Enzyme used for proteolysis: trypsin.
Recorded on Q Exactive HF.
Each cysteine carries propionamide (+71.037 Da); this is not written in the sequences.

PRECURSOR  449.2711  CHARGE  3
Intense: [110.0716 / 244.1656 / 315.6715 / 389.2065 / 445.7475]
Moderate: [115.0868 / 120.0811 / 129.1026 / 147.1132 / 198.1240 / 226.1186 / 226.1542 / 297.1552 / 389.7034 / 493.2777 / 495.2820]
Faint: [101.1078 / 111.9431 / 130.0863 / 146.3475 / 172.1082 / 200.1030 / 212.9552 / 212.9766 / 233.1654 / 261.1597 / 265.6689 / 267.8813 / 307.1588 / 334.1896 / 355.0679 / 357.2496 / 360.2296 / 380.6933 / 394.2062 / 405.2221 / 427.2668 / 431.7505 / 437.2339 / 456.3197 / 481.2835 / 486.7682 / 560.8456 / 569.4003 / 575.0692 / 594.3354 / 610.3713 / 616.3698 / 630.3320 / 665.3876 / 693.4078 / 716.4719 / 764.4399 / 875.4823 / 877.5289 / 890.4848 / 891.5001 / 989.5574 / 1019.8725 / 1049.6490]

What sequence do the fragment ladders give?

The precursor sits at m/z 449.2711 with charge 3+, so the neutral mass is 1344.791 Da.

Take water plus a proton (19.018) as the start and read the y series from the C-terminus:
y1 147.1132: +128.0954 = K
y2 244.1656: +97.0524 = P
y3 357.2496: +113.0840 = L/I
y4 456.3197: +99.0701 = V
y5 569.4003: +113.0806 = L/I
y6 716.4719: +147.0716 = F
y(n) 1049.6490: +333.1771 = an unassigned stretch
From the last y ion up to MH+: 296.15 = an unassigned stretch

Reading the b ions from the N-terminus, with a proton (1.007) as the start:
b2 226.1186: +225.1113 = a mass that would fit P + Q
b3 297.1552: +71.0366 = A
b4 394.2062: +97.0510 = P
b5 493.2777: +99.0715 = V
b6 630.3320: +137.0543 = H
b8 890.4848: +260.1528 = a mass that would fit F + L/I
b9 989.5574: +99.0726 = V
Delta (MH+ - H2O - last b): 338.23 = an unassigned stretch

Partial sequence: [gap 225.1113]APVHFLVLPK. L is written for L/I.

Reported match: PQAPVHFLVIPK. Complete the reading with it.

PQ weighs 225.111, for the gap of 225.1113.
Its calculated mass is 1344.792 Da, and the precursor gives 1344.791.

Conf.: high, 99%
Peaks accounted for:
imm(K) 101.1078
imm(H) 110.0716
imm(F) 120.0811
y1-H2O 129.1026
y1-NH3 130.0863
y1 147.1132
int. QA-CO 172.1082
a2 198.1240
int. QA 200.1030
b2 226.1186
y2-H2O 226.1542
int. FL-CO 233.1654
y2 244.1656
int. FL 261.1597
b3 297.1552
b6-NH3++ 307.1588
b6++ 315.6715
int. PVH 334.1896
y3 357.2496
int. FLV 360.2296
b7-NH3++ 380.6933
b7++ 389.2065
b4 394.2062
int. APVH 405.2221
y7++ 427.2668
b8-NH3++ 437.2339
b8++ 445.7475
y4 456.3197
b9-NH3++ 486.7682
b5 493.2777
b9++ 495.2820
y10++ 560.8456
y5 569.4003
int. PVHFL 594.3354
y11-NH3++ 616.3698
b6 630.3320
int. PVHFLV 693.4078
y6 716.4719
b8 890.4848
b9 989.5574
y9 1049.6490